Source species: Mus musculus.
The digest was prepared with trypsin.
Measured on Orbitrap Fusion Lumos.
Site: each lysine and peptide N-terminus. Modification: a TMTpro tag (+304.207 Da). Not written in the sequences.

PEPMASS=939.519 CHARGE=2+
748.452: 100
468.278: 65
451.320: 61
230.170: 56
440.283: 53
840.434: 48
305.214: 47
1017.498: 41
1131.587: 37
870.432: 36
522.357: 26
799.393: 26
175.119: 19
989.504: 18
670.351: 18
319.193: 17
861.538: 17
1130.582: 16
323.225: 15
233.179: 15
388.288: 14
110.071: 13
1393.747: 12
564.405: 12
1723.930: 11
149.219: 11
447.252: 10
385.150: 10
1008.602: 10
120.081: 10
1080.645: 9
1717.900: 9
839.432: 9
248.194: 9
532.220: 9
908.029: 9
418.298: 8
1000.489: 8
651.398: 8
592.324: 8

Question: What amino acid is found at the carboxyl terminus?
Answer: Lysine (K)

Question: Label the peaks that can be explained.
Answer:
| m/z | ion |
|---|---|
| 451.320 | y1+ |
| 522.357 | y2+ |
| 651.398 | y3+ |
| 748.452 | y4+ |
| 861.538 | y5+ |
| 1008.602 | y6+ |
| 468.278 | b1+ |
| 670.351 | b2+ |
| 799.393 | b3+ |
| 870.432 | b4+ |
| 1017.498 | b5+ |
| 1130.582 | b6+ |
| 440.283 | a1+ |
| 989.504 | a5+ |
| 120.081 | immonium F |
| 305.214 | intact tag |

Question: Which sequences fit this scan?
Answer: YW[Oxidation]EAFLPEAK, 0.90

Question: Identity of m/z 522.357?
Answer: The identity of the m/z 522.357 peak is y2+: the last 2 residues (AK), charge 1+.

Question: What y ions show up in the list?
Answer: y1, y2, y3, y4, y5 and y6.